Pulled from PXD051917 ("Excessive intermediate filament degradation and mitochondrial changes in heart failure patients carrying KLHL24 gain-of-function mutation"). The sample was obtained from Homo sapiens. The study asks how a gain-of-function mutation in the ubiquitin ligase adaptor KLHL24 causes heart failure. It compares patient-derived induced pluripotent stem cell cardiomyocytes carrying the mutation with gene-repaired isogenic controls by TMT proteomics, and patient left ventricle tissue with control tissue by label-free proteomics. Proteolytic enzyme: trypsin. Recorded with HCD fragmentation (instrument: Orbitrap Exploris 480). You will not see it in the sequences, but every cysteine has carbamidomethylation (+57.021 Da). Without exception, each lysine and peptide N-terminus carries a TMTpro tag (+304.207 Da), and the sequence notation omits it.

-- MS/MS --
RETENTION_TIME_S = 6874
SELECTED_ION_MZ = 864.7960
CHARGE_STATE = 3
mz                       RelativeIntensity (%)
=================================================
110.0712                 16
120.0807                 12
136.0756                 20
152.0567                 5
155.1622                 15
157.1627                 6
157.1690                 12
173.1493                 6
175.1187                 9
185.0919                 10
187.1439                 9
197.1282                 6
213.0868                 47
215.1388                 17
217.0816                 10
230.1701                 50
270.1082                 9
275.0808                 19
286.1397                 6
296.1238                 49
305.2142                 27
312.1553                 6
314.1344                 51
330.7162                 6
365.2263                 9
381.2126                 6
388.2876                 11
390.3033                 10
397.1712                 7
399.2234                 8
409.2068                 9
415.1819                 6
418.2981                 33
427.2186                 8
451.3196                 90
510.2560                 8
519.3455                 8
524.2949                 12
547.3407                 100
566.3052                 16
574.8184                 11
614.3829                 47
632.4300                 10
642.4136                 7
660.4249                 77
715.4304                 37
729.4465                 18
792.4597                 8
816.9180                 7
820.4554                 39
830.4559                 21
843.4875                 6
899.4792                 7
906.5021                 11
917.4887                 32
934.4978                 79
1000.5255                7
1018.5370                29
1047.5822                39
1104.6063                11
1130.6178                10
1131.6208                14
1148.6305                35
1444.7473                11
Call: LEICNLTPDTLTSDTYK (99%)
Mods: only the fixed ones; Formula: C101[13C]14H188N22[15N]4O38S; Monoisotopic mass: 2591.3650 Da; Precursor mass error: +0.5 ppm; Share of listed intensity explained: 78%; Cleavages seen: 14 of 16; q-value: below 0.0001; Source protein: Calpain-2 catalytic subunit (CAPN2, P17655); Species: Homo sapiens; Precursor neutral mass: 2591.366 Da; Residues the ladder does not order: P8-T10
Fragment ions: 136.0756 immonium Y; 185.0919 int PD-CO; 187.1439 int LT-CO; 197.1282 int LT-H2O; 213.0868 int PD; 215.1388 int LT; 217.0816 int DT; 275.0808 int CN; 296.1238 int TPD-H2O; 305.2142 whole tag; 314.1344 int TPD; 390.3033 a1; 415.1819 int TPDT; 418.2981 b1; 427.2186 int LTPD; 451.3196 y1; 519.3455 a2; 547.3407 b2; 614.3829 y2; 632.4300 a3; 642.4136 b3-H2O; 660.4249 b3; 715.4304 y3; 792.4597 a4; 820.4554 b4; 830.4559 y4; 899.4792 y5-H2O; 906.5021 a5; 917.4887 y5; 934.4978 b5; 1000.5255 y6-H2O; 1018.5370 y6; 1047.5822 b6; 1130.6178 b7-H2O; 1131.6208 y7; 1148.6305 b7; 1444.7473 y10